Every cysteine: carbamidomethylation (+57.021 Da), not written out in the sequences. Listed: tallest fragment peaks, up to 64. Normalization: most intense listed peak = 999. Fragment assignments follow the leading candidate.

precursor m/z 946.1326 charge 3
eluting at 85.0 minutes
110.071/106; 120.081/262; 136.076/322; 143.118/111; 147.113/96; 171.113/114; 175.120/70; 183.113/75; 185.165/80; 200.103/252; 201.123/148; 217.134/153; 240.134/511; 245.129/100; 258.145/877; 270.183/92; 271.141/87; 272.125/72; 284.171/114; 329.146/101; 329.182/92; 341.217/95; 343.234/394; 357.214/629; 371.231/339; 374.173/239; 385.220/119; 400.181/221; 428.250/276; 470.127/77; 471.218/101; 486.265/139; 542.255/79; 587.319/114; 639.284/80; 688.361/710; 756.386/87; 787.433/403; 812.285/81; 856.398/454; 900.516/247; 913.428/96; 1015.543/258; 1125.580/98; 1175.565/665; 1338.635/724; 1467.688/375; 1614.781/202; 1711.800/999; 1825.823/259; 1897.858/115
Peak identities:
imm H 110.071
imm F 120.081
imm Y 136.076
int(GL-CO) 143.118
y1 147.113
int(GL) 171.113
b2-H2O 183.113
int(AQ) 200.103
b2 201.123
int(PF-CO) 217.134
b3-H2O 240.134
int(PF) 245.129
b3 258.145
int(GLV) 270.183
int(AAQ) 271.141
int(EAA) 272.125
y2 284.171
int(AQE) 329.146
int(GLVA) 341.217
a4 343.234
int(SGLV) 357.214
b4 371.231
int(PFE) 374.173
y3 385.220
int(AAQE) 400.181
y4 486.265
y5 587.319
y6 688.361
y7 787.433
y14++ 856.398
y8 900.516
y15++ 913.428
y9 1015.543
b12 1125.580
y10 1175.565
y11 1338.635
y12 1467.688
y14 1711.800
y15 1825.823
Proposed peptide: ISGLVAAQEAANPFEYCDLVTTTTHK
Chance of being right: 99%
Modifications: only the fixed ones
Chemical formula: C124H194N32O42S
Order not shown by the fragments: I1-S2, V5-A11, P13-F14

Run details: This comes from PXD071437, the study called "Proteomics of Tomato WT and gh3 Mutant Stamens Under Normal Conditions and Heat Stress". The sample was taken from Solanum lycopersicum. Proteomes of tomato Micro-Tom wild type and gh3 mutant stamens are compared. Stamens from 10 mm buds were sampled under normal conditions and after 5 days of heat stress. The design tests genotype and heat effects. Recorded for this sample: strain: Micro-Tom; material: stamens from 10 mm floral buds. Protein cleavage by trypsin. The instrument was Q Exactive.